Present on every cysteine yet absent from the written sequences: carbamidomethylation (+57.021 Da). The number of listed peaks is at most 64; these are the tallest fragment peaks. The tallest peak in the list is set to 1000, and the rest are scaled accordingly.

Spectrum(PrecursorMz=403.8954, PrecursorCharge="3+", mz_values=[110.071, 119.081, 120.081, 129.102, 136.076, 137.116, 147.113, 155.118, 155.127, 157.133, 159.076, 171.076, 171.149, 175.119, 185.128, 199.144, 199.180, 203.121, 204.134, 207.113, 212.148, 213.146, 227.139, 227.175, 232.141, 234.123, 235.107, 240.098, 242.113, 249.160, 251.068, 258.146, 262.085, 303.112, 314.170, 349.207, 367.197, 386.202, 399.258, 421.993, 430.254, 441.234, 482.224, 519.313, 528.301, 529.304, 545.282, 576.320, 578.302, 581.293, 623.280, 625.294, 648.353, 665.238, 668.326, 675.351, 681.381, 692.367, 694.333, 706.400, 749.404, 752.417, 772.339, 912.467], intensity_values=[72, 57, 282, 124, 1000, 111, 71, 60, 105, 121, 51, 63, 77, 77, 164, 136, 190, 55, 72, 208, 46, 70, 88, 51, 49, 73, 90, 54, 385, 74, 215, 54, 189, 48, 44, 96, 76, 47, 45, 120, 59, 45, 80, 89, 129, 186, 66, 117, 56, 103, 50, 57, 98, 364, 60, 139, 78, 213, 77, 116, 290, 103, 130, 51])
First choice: ILAYTEGLHGK(+8.01) (highly likely)
Elemental formula: C49[13C]6H88N12[15N]2O16 | Calculated monoisotopic mass: 1208.6645 Da | Matched intensity: 28% | Bonds covered: 8 of 10 | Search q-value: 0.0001 | Protein: Lipopolysaccharide-responsive and beige-like anchor protein (LRBA, P50851) | Measured neutral mass: 1208.664 Da | Order not shown by the fragments: G7-L8
Fragment ions:
immonium H	110.071
immonium Y	136.076
y1-H2O	137.116
y1	155.127
a2	199.180
y2	212.148
b2	227.175
y3	349.207
y5	519.313
y6	648.353
y7	749.404
y8	912.467

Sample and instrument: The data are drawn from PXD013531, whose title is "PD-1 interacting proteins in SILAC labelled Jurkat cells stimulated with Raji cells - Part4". Sample source (organism): Homo sapiens. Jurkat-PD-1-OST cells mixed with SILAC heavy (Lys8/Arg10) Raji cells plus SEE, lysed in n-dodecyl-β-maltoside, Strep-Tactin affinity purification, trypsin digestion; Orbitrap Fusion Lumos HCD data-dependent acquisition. Sample conditions: strain: Jurkat T cells with heavy-labelled Raji B cells; material: PD-1-OST affinity-purified complexes from cell lysate; extract: Strep-Tactin affinity purification. Digestion: trypsin. The spectra were recorded on Orbitrap Fusion Lumos. The software merged each recognised isotope cluster into one peak at charge 1.